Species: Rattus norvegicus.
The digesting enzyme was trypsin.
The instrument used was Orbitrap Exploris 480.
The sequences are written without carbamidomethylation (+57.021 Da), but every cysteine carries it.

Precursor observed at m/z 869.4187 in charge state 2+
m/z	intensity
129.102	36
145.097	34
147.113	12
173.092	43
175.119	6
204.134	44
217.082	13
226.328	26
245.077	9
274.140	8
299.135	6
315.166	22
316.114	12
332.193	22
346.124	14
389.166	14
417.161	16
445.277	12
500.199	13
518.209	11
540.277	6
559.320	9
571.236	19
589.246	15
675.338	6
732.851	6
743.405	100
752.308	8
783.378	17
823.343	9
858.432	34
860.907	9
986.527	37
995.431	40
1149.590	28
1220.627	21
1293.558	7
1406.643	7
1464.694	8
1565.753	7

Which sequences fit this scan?
1) TATDEAYKDPSNLQGK (0.99)

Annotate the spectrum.
129.102 y1-H2O, 145.097 a2, 147.113 y1, 173.092 b2, 204.134 y2, 217.082 int TD, 245.077 int DE, 274.140 b3, 299.135 int PSN, 315.166 y3-NH3, 316.114 int DEA, 332.193 y3, 346.124 int TDE, 389.166 b4, 417.161 int ATDE, 445.277 y4, 500.199 b5-H2O, 518.209 b5, 540.277 int PSNLQ, 559.320 y5, 571.236 b6-H2O, 589.246 b6, 675.338 y12²⁺, 732.851 y13²⁺, 743.405 y7, 752.308 b7, 783.378 y14²⁺, 858.432 y8, 860.907 precursor-NH3²⁺, 986.527 y9, 995.431 b9, 1149.590 y10, 1220.627 y11, 1293.558 b12, 1406.643 b13, 1464.694 y13, 1565.753 y14